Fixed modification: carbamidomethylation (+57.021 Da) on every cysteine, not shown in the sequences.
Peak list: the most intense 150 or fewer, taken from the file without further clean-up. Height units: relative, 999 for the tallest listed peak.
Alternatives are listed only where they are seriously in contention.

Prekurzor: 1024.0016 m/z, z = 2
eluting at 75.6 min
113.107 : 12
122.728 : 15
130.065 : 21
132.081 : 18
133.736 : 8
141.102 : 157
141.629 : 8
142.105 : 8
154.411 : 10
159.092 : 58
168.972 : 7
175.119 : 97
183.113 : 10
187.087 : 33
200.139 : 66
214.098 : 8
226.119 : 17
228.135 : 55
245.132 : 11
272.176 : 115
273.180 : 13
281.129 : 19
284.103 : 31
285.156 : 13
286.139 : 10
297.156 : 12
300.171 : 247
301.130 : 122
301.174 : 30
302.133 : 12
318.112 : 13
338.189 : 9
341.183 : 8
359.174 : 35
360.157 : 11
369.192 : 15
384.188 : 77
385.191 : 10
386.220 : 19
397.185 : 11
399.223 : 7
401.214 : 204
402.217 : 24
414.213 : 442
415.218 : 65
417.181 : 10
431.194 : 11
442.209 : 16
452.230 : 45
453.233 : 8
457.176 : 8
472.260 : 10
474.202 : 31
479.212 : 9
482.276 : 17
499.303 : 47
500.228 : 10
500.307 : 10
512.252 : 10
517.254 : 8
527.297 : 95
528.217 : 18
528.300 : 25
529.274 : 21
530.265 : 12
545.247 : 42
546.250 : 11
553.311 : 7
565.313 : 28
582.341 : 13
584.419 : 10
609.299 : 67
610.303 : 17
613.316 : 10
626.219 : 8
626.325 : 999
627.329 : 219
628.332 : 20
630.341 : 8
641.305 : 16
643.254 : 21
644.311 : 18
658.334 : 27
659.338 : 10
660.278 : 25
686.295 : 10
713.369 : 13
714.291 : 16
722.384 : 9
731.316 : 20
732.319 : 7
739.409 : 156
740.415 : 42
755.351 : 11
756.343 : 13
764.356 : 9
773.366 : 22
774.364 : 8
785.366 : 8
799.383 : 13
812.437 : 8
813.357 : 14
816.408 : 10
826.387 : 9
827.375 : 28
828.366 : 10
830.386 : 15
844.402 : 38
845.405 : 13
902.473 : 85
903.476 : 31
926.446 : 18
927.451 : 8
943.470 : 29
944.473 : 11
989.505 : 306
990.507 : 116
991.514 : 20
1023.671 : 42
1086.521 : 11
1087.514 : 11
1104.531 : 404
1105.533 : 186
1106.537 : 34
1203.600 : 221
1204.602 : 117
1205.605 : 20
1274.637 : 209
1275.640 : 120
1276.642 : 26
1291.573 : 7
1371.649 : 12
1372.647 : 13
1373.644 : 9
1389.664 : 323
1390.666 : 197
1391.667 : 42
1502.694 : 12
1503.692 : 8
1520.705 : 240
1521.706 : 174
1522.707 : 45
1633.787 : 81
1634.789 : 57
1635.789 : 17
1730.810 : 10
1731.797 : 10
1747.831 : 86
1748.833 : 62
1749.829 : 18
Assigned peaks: 175.12 y1, 401.21 y3, 529.27 y4, 626.33 y5, 739.41 y6, 902.47 y7, 989.51 y8, 1104.53 y9, 1203.60 y10, 1274.64 y11, 1389.66 y12, 1520.71 y13, 1633.79 y14, 1747.83 y15, 300.17 b2, 414.21 b3, 527.30 b4, 658.33 b5, 773.37 b6, 844.40 b7, 943.47 b8, 384.19 y3-NH3, 512.25 y4-NH3, 609.30 y5-NH3, 722.38 y6-NH3, 1086.52 y9-H2O, 1371.65 y12-H2O, 1372.65 y12-NH3, 1502.69 y13-H2O, 1730.81 y15-NH3, 397.19 b3-NH3, 641.31 b5-NH3, 755.35 b6-H2O, 756.34 b6-NH3, 826.39 b7-H2O, 827.38 b7-NH3, 926.45 b8-NH3, 1291.57 b11-NH3, 272.18 a2, 386.22 a3, 499.30 a4, 630.34 a5, 816.41 a7, 200.14 int NL-CO, 226.12 int PQ, 228.14 int NL, 245.13 int LM, 286.14 int DAV, 301.13 int WN, 302.13 int VDS, 318.11 int MDA, 359.17 int NLM, 360.16 int LMD, 417.18 int MDAV, 431.19 int LMDA, 474.20 int NLMD, 479.21 int DSYI, 159.09 Imm-W, 273.18 a2 iso1, 301.17 b2 iso1, 385.19 y3-NH3 iso1, 402.22 y3 iso1, 415.22 b3 iso1, 500.31 a4 iso1, 528.30 b4 iso1, 610.30 y5-NH3 iso1, 627.33 y5 iso1, 628.33 y5 iso2, 659.34 b5 iso1, 740.42 y6 iso1, 774.36 b6 iso1, 845.41 b7 iso1, 903.48 y7 iso1, 927.45 b8-NH3 iso1, 944.47 b8 iso1, 990.51 y8 iso1, 991.51 y8 iso2, 1105.53 y9 iso1, 1106.54 y9 iso2, 1204.60 y10 iso1, 1205.61 y10 iso2, 1275.64 y11 iso1, 1276.64 y11 iso2, 1373.64 y12-NH3 iso1, 1390.67 y12 iso1, 1391.67 y12 iso2, 1503.69 y13-H2O iso1, 1521.71 y13 iso1, 1522.71 y13 iso2, 1634.79 y14 iso1, 1635.79 y14 iso2, 1748.83 y15 iso1, 1749.83 y15 iso2
Interpretation: IWNLMDAVDSYIPQPER, probability 99%
Elemental formula: C92H139N23O28S
Theoretical neutral mass: 2045.9881 Da
Explained intensity: 88%
Protein match: Elongation factor Tu (tuf, A0A857DGL7)
Organism: Dehalobacter restrictus
Precursor neutral mass: 2045.989 Da

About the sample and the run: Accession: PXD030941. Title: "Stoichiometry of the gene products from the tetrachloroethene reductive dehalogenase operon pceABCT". Material from Dehalobacter restrictus was analysed. Protein cleavage by trypsin. These are HCD spectra acquired on Orbitrap Exploris 480.